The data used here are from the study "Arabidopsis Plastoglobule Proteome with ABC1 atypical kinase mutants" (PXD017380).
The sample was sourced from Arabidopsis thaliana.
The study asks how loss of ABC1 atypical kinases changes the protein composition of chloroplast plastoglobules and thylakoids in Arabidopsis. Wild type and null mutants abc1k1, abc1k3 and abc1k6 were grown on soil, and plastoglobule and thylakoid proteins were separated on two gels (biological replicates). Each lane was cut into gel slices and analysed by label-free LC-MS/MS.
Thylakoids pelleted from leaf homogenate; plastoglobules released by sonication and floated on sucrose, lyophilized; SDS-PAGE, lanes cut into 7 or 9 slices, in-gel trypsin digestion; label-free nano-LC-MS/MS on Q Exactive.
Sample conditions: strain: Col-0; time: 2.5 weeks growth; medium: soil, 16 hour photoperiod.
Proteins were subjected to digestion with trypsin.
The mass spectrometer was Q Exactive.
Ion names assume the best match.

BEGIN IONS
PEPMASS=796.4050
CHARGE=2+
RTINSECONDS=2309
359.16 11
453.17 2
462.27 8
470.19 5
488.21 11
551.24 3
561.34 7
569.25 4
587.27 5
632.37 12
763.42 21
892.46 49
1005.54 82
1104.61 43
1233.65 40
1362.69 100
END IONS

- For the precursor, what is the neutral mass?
  1590.795 Da. Working: subtract the proton mass 1.00728 from the m/z, then multiply by 2.

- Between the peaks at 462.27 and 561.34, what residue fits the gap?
  Here the gap is 99.07, a match for valine (V) with its residue mass of 99.07.

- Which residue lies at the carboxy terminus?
  Arginine, i.e. R.

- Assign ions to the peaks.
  {"462.27": "y4", "470.19": "b4-H2O", "561.34": "y5", "569.25": "b5-H2O", "587.27": "b5", "632.37": "y6", "763.42": "y7", "892.46": "y8", "1005.54": "y9", "1104.61": "y10", "1233.65": "y11", "1362.69": "y12"}

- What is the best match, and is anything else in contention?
    TQEEVIEMAVSSIR, almost certain, 99%

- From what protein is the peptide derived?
  Methylthioalkylmalate synthase 1, chloroplastic (MAM1, Q9FG67), residues 203 to 216 (not unique: other genes encoding it, 4).